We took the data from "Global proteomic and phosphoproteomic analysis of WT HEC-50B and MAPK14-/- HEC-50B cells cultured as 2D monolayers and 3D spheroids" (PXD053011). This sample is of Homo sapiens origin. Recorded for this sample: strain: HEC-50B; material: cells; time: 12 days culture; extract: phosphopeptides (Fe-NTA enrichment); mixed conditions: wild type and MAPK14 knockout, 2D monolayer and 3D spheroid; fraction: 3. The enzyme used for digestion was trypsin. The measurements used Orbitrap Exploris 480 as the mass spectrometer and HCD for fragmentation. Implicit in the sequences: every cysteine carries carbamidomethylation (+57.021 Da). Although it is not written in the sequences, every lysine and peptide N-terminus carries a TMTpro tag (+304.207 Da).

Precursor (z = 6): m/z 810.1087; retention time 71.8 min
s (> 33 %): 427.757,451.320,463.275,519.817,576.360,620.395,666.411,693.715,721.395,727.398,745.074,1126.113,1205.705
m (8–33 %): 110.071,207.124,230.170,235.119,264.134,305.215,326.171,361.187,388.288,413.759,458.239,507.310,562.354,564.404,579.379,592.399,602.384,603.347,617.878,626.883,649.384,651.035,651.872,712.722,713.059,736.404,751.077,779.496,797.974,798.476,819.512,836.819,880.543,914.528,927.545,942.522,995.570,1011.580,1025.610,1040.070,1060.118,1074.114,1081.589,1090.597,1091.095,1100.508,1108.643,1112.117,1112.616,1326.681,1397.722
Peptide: TTIPHALLTWRPNSGETAPPPPS[Phospho]PVSEKPLDTISQK [almost certain]
PTMs: phosphorylation on S23 | Organism: Homo sapiens
Assigned peaks: 451.320 -> y1; 579.379 -> y2; 666.411 -> y3; 779.496 -> y4; 880.543 -> y5; 995.570 -> y6; 1205.705 -> y8; 819.512 -> y9²⁺; 927.545 -> y11²⁺; 1025.610 -> y13²⁺; 507.310 -> b2; 620.395 -> b3; 427.757 -> b5²⁺; 463.275 -> b6²⁺; 519.817 -> b7²⁺; 576.360 -> b8²⁺; 626.883 -> b9²⁺; 797.974 -> b11²⁺; 1040.070 -> b16²⁺; 693.715 -> b16³⁺; 1090.597 -> b17²⁺; 727.398 -> b17³⁺; 1126.113 -> b18²⁺; 751.077 -> b18³⁺; 562.354 -> y2-NH3; 649.384 -> y3-NH3; 1060.118 -> y14-H3PO4²⁺; 602.384 -> b3-H2O; 617.878 -> b9-H2O²⁺; 1081.589 -> b17-H2O²⁺; 592.399 -> a3; 207.124 -> internal-PH-CO; 235.119 -> internal-PH; 326.171 -> internal-PLD; 110.071 -> imm H; 305.215 -> intact tag; 798.476 -> b11²⁺ 13C; 1091.095 -> b17²⁺ 13C